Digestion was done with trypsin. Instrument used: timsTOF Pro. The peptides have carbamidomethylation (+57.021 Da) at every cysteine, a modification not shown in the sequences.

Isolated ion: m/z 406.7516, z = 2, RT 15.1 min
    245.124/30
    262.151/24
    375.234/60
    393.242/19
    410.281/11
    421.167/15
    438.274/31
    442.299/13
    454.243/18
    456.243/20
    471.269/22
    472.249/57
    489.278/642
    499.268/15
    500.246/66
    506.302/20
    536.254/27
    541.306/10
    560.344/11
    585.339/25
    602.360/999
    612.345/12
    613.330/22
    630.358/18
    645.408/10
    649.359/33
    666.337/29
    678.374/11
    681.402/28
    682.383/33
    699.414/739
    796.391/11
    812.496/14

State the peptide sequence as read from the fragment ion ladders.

Neutral precursor mass: 811.489 Da, from m/z 406.7516 at charge 2+.

Reading from the C-terminal end, the y series starts at water plus a proton (19.018):
y2 262.151: +243.133 = tentatively D + K, or R + S, order unknown
y3 375.234: +113.083 = L/I
y4 489.278: +114.044 = N
y5 602.360: +113.082 = L/I
y6 699.414: +97.054 = P
Between the last y ion and the whole peptide (MH+): 113.08 = L/I

So far the sequence reads LPLNL<gap 243.133>, with masses in place of the unread parts. L = Leu or Ile.

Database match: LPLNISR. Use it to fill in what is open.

- SR: calculated 243.133, observed 243.133
Peptide mass: 811.492 Da (calculated).

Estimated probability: 85%
Also possible: IPLNLSR [10%]
Peak annotations, assuming the first:
262.151,y2
375.234,y3
489.278,y4
602.360,y5
699.414,y6
438.274,b4
245.124,y2-17
471.269,y4-18
472.249,y4-17
585.339,y5-17
681.402,y6-18
682.383,y6-17
812.496,p